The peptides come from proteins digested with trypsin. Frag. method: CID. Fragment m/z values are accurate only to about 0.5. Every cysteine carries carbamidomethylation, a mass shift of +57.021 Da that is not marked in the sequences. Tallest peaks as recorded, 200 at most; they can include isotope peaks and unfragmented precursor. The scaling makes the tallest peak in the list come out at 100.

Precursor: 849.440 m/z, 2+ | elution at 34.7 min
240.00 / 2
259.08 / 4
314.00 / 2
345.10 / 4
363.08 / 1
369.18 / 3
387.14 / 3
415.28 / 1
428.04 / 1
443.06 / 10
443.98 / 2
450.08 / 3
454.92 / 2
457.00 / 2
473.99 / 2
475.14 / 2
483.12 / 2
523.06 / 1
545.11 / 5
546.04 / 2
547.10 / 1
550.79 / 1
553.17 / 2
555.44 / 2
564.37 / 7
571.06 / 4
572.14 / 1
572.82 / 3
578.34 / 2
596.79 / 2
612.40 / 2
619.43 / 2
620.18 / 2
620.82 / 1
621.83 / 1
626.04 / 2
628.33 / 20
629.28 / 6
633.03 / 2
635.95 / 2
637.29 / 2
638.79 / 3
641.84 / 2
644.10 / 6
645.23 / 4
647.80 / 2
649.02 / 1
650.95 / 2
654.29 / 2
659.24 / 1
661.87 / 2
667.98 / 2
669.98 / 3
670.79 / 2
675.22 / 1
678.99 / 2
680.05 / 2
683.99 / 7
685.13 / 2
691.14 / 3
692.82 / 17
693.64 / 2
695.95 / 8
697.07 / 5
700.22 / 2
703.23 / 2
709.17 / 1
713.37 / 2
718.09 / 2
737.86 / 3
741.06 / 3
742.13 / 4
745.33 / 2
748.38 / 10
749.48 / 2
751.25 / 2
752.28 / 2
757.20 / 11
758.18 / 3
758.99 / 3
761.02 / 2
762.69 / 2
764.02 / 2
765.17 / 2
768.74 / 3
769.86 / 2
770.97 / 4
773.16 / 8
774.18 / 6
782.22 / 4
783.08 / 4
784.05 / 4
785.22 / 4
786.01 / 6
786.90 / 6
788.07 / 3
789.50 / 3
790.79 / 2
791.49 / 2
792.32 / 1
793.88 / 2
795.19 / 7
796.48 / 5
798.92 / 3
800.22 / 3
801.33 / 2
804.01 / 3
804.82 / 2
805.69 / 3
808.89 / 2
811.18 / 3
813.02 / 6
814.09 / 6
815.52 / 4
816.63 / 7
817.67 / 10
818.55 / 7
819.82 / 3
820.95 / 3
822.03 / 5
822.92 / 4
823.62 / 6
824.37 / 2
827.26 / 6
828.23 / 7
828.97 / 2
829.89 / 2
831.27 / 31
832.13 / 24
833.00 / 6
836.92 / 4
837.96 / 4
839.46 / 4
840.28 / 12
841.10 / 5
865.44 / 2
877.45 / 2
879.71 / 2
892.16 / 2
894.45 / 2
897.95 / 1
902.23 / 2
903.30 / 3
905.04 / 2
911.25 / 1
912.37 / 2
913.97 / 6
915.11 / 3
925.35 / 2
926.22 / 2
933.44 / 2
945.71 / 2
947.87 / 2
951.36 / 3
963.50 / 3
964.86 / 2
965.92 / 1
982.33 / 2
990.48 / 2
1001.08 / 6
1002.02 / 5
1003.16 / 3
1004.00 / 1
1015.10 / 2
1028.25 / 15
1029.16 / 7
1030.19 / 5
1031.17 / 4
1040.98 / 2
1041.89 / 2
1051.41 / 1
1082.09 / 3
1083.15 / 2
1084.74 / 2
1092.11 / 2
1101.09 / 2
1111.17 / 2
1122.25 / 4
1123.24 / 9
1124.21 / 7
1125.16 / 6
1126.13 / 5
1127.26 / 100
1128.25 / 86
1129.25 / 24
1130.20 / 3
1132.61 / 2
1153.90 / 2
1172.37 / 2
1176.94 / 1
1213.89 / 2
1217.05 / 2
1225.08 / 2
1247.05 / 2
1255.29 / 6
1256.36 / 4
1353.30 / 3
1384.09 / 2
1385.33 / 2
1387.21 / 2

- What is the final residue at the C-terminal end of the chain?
  Arginine (R).

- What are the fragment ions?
  345.10 y3 +VAR, 545.11 y5 +AE, 644.10 y6 +V, 773.16 y7 +E, 902.23 y8 +E, 1127.26 y10 +PQ, 628.33 y11 2+ +K, 692.82 y12 2+ +E, 757.20 y13 2+ +E, 314.00 b3 +ALE, 443.06 b4 +E, 571.06 b5 +K, 925.35 b8 +PQE, 748.38 y13-H2O 2+, 840.28 prec-H2O 2+, 443.98 b4 13C, 546.04 y5 13C, 572.14 b5 13C, 1128.25 y10 13C

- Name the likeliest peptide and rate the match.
  1. ALEEKPQEEVAEVAR	0.99

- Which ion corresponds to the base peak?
  Assignment for m/z 1127.26: y10, i.e. the last 10 residues (PQEEVAEVAR), charge 1+.

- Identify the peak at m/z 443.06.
  m/z 443.06 = b4; the first 4 residues (ALEE), charge 1+.